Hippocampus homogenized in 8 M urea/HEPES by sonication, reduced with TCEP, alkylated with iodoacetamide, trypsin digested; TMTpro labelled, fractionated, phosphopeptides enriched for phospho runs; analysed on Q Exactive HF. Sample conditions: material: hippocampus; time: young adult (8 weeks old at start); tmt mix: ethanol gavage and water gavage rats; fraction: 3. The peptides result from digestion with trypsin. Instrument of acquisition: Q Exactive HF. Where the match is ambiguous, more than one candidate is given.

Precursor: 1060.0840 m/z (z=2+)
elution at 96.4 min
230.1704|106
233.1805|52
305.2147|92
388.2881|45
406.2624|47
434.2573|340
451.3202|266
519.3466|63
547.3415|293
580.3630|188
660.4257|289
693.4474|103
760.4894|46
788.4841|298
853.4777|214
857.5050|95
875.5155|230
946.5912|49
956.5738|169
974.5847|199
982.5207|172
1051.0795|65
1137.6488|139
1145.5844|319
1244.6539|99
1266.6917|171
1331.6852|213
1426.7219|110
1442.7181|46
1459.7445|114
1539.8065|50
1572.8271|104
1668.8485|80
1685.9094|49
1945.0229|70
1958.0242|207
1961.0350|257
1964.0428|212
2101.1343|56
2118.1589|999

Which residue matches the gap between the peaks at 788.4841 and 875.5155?
The residue matching the gap of 87.0314 is serine (S), residue mass 87.0320.

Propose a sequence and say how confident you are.
(+304.21)-EILQSVYEC(+57.02)IEK(+304.21) (0.99)

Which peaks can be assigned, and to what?
451.3202	y1
580.3630	y2
693.4474	y3
853.4777	y4
982.5207	y5
1145.5844	y6
1244.6539	y7
1331.6852	y8
1459.7445	y9
1572.8271	y10
1685.9094	y11
434.2573	b1
547.3415	b2
660.4257	b3
788.4841	b4
875.5155	b5
974.5847	b6
1137.6488	b7
1266.6917	b8
1426.7219	b9
1539.8065	b10
1668.8485	b11
1442.7181	y9-NH3
857.5050	b5-H2O
956.5738	b6-H2O
406.2624	a1
519.3466	a2
760.4894	a4
946.5912	a6
1051.0795	parent-H2O++
305.2147	whole tag

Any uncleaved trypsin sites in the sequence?
Missed sites: 0.

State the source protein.
Glycerol kinase (Gk, Q63060), residues 59 to 70.

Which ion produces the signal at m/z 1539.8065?
What appears at m/z 1539.8065 is b10, namely the first 10 residues (EILQSVYECI), charge 1+.

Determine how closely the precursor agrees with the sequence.
theoretical_mz=1060.0837; error=+0.3 ppm.